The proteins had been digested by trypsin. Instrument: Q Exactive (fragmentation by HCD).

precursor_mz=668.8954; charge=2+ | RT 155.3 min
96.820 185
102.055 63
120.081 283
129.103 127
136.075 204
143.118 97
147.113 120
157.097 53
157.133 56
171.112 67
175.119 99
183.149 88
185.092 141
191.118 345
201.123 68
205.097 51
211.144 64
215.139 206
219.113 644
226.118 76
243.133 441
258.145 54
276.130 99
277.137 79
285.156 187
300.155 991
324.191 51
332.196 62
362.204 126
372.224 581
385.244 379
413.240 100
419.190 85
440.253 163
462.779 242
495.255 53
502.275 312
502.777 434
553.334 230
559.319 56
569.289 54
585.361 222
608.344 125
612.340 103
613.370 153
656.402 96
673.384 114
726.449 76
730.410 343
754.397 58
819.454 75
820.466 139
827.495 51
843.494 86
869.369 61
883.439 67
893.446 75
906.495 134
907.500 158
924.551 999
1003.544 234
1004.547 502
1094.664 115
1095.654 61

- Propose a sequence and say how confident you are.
  #1 LEGLPTLGAIPQK: 0.99

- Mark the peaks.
  924.551 -> y9; 300.155 -> b3; 372.224 -> y3; 243.133 -> b2; 385.244 -> a4; 462.779 -> y9^2+; 553.334 -> internal PTLGAI; 215.139 -> a2; 440.253 -> internal PTLGA; 613.370 -> y6; 129.103 -> y1-H2O; 147.113 -> y1; 1094.664 -> y11; 413.240 -> b4; 726.449 -> y7; 102.055 -> immonium E; 258.145 -> y2-NH3; 827.495 -> y8
Further peaks fit a co-eluting peptide: AFLPSYAPIVEK (2+, m/z 667.87): 219.113 -> b2; 332.196 -> b3; 585.361 -> y5; 656.402 -> y6; 906.495 -> y8; 1003.544 -> y9